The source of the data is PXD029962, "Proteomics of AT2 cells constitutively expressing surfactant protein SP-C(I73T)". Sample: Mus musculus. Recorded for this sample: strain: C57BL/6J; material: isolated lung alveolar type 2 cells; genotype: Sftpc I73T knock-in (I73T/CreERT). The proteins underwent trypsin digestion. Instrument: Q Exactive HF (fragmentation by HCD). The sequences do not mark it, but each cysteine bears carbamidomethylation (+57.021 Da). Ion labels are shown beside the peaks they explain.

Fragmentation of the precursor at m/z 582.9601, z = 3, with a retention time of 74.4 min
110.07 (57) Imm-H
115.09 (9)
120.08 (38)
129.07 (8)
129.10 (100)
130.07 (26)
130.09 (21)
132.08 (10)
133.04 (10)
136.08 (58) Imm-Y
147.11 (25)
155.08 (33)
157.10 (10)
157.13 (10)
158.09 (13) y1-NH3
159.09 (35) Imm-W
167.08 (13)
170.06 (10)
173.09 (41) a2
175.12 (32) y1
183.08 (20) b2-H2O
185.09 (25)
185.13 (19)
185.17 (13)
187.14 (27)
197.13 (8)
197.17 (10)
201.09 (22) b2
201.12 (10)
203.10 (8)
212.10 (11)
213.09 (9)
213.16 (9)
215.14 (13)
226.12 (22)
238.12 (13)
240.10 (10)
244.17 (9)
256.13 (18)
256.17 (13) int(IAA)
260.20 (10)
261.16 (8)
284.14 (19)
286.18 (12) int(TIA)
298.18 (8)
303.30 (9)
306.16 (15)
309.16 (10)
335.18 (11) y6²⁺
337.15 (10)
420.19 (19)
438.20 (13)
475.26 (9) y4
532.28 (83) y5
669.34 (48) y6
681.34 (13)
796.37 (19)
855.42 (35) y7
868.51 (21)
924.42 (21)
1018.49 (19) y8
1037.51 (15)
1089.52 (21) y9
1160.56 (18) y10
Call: EAATTIAAYWHGTQAR
Confidence in the match: 99%
Alternatives: -
Mods: none
Chemical formula: C77H115N23O24
Mass error: +5.7 ppm
Bonds covered: 9 of 15
Protein match: Unconventional myosin-Ib (Myo1b, P46735)
Protein's organism: Mus musculus
Observed mass: 1745.858 Da